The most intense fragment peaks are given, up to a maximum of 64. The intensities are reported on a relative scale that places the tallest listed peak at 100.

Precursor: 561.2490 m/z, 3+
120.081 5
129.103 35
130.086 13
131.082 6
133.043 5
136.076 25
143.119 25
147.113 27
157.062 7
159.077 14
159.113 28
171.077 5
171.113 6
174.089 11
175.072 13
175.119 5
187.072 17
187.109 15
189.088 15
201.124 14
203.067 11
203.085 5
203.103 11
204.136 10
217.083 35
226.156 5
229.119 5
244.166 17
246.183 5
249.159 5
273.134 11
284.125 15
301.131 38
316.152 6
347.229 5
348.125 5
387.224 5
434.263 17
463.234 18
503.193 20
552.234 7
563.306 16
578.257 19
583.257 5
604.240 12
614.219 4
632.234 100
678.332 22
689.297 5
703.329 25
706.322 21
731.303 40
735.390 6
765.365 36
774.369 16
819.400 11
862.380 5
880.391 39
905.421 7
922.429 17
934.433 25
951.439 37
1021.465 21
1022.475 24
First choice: HYSDEVADSDESTVK - near certain, 99%
Modified residues: none; Monoisotopic mass: 1680.7115 Da; Precursor error: +8.1 ppm; Bond coverage: 12 of 14; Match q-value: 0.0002; From protein: Proteasome subunit alpha type (NEMVEDRAFT_v1g179894, A7RMQ8); Protein's organism: Nematostella vectensis; Residues the ladder does not order: H1-Y2, S3-D4
Peak annotations:
- 632.234: b5
- 731.303: b6
- 880.391: y8
- 301.131: b2
- 951.439: y9
- 765.365: y7
- 129.103: y1-H2O
- 217.083: internal-ES
- 147.113: y1
- 136.076: immonium Y
- 143.119: internal-VA-CO
- 678.332: y6
- 503.193: b4
- 187.072: internal-AD
- 434.263: y4
- 563.306: y5
- 189.088: internal-ST
- 159.077: internal-AD-CO
- 201.124: internal-TV
- 130.086: y1-NH3
- 175.072: internal-SD-CO
- 604.240: a5
- 273.134: a2
- 203.067: internal-SD
- 171.113: internal-VA
- 171.077: internal-ST-H2O
- 862.380: y8-H2O
- 246.183: y2
- 229.119: internal-EV
- 347.229: y3
- 614.219: b5-H2O
Probable second peptide in the scan: VSDLQDGQMK/2 at m/z 560.77, with b2 187.109, y4 463.234, y6 706.322, y8 934.433, y9 1021.465

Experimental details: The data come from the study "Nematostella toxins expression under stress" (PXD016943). Source species: Nematostella vectensis. Sample details: material: whole polyps (3 females pooled); strain: North Carolina population; treatment: control (20 °C, normal conditions). Digestion of the proteins employed trypsin. Note that the data were acquired on Q Exactive with HCD fragmentation.